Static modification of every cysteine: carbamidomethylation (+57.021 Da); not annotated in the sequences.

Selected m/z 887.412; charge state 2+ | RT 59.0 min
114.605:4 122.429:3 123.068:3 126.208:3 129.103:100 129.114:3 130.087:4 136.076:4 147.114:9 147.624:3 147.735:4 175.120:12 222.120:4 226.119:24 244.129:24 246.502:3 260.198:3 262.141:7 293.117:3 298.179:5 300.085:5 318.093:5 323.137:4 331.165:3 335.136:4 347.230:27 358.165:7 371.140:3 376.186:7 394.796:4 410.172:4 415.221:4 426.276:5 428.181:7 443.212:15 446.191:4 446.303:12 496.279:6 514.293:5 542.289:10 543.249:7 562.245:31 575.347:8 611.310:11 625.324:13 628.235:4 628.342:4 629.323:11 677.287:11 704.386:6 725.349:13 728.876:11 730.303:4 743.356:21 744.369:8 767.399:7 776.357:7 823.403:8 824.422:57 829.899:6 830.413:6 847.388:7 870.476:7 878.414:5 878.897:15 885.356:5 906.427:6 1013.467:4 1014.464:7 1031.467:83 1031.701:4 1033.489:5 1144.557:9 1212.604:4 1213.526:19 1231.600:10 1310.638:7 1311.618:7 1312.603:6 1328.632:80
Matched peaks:
147.114  y1 +K
262.141  y2 +D
376.186  y3 +N
562.245  y5 +GE
677.287  y6 +D
776.357  y7 +V
847.388  y8 +A
1031.467  y10 +PS
1144.557  y11 +L
1231.600  y12 +S
1328.632  y13 +P
728.876  y14^2 +K
829.899  y16^2 +SD
318.093  b3 +DSD
446.191  b4 +K
543.249  b5 +P
743.356  b7 +SL
1212.604  b12
129.103  y1-H2O
130.087  y1-NH3
244.129  y2-H2O
1013.467  y10-H2O
1014.464  y10-NH3
1310.638  y13-H2O
1311.618  y13-NH3
300.085  b3-H2O
428.181  b4-H2O
725.349  b7-H2O
823.403  b8-NH3
878.414  precursor-H2O^2
878.897  precursor-NH3^2
298.179  internal-PSL
331.165  internal-SDK
426.276  internal-KPSL
Suggested sequence: DSDKPSLPSAVDGENDK
ID confidence: 99%
Modifications: none
Cleavages seen: 13 of 16
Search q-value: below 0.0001
Observed mass: 1772.809 Da
Order taken from the database: S2-D3, P8-S9, G13-E14

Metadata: Cleaved with trypsin. MS/MS fragmentation: HCD.